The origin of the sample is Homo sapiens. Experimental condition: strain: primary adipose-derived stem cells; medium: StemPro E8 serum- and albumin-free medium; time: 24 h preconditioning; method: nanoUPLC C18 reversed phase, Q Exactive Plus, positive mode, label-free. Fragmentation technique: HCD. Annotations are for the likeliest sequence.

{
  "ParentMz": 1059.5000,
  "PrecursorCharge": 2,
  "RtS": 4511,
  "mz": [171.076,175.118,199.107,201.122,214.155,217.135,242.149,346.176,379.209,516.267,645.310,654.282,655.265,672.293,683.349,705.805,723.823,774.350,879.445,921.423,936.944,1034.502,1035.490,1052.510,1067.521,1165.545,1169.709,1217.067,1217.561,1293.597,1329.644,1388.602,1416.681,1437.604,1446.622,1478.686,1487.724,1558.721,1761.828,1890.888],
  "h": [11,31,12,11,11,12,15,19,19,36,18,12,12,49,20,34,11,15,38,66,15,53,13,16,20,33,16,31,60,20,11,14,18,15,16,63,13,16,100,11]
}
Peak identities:
- 175.118: y1 +R
- 379.209: y3 +GF
- 516.267: y4 +H
- 645.310: y5 +E
- 774.350: y6 +E
- 921.423: y7 +F
- 1034.502: y8 +I
- 1165.545: y9 +M
- 1293.597: y10 +Q
- 1478.686: y12 +GQ
- 1761.828: y15 +PSV
- 936.944: y16-17(2+)
Possible peptides:
  (+43.01)-GQQPSVGQQMIFEEHGFR [0.90]
Modified residues: carbamylation on the N-terminus; Formula: C91H136N28O29S; Error: +5.0 ppm; Matched intensity: 47%; Bond coverage: 11 of 17; Protein match: Fibronectin (FN1, P02751); Residues: 2132-2149; Taxon: Homo sapiens; Precursor neutral mass: 2116.985 Da